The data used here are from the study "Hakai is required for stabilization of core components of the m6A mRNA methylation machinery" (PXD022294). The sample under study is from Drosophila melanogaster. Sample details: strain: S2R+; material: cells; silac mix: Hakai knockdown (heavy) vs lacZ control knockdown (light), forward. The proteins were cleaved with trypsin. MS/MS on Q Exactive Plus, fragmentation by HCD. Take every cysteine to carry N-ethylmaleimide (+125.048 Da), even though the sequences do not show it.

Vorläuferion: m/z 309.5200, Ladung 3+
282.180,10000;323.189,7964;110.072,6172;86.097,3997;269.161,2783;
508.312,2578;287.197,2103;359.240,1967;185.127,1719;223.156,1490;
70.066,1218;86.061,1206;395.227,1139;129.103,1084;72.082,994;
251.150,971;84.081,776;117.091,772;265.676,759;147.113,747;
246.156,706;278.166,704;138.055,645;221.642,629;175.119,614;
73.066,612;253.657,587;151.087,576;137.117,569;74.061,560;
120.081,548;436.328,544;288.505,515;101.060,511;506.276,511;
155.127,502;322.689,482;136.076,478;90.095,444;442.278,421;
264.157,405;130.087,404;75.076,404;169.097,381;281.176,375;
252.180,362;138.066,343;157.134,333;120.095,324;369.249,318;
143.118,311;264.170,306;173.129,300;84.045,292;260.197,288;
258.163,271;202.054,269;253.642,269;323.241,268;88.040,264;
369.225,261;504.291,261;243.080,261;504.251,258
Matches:
1) HILR(+10)DPR(+10) | fair, 80%
Observed mass: 925.538 Da
Fragment ions: 282.180 -> y2, 323.189 -> b5²⁺, 110.072 -> H immonium, 86.097 -> L/I immonium, 508.312 -> int. ILR(+10)D, 185.127 -> y1, 223.156 -> a2, 70.066 -> P immonium, 395.227 -> int. LR(+10)D, 251.150 -> b2, 265.676 -> b4²⁺, 264.170 -> y2-H2O, 88.040 -> D immonium